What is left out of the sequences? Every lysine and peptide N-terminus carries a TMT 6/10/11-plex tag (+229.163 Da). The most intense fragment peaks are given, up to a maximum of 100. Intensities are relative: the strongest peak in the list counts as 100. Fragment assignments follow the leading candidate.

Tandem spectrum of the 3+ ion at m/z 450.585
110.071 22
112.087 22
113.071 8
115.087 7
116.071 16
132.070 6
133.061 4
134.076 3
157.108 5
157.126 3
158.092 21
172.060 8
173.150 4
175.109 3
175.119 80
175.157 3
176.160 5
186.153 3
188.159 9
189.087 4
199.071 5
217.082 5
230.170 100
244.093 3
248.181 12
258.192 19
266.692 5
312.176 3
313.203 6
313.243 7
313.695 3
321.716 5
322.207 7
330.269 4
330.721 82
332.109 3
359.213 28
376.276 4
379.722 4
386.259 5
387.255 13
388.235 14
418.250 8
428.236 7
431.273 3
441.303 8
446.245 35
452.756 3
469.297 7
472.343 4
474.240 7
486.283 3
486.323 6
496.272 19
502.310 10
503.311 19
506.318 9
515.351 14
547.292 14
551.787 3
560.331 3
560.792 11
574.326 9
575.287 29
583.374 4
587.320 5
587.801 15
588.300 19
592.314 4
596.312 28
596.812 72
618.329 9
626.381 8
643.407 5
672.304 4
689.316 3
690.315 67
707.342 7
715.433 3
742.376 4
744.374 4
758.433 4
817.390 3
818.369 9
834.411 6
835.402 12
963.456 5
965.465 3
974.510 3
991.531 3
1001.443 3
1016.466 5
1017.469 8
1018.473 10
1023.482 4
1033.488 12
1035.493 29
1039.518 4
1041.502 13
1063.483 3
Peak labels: 112.087 [imm. R-NH3]; 157.108 [y1-H2O]; 158.092 [y1-NH3]; 175.119 [y1]; 230.170 [whole tag]; 266.692 [y2²⁺]; 322.207 [y3-NH3²⁺]; 330.721 [y3²⁺]; 332.109 [internal SED]; 359.213 [b1]; 379.722 [y4-NH3²⁺]; 388.235 [y4²⁺]; 418.250 [a2]; 428.236 [b2-H2O]; 446.245 [b2]; 452.756 [y5²⁺]; 496.272 [y6²⁺]; 515.351 [y2-NH3]; 547.292 [a3]; 575.287 [b3]; 643.407 [y3-NH3]; 672.304 [b4-H2O]; 690.315 [b4]; 758.433 [y4-NH3]; 818.369 [b5]; 974.510 [y6-NH3]; 991.531 [y6]
Proposed sequence: ESEDQKR
Probability: 0.99
Modifications: only the fixed ones
Monoisotopic mass: 1348.7352 Da
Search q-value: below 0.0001
Source protein: MICOS complex subunit MIC19 (CHCHD3, Q9NX63)
Measured neutral mass: 1348.733 Da

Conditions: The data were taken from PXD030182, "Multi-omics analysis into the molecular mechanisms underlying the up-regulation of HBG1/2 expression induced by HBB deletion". Organism(s): Homo sapiens. Sample conditions: strain: HUDEP2; material: cells; mixed conditions: wild type and HBB knockout. Digestion was done with trypsin. Note that the data were acquired on LTQ Orbitrap with HCD fragmentation.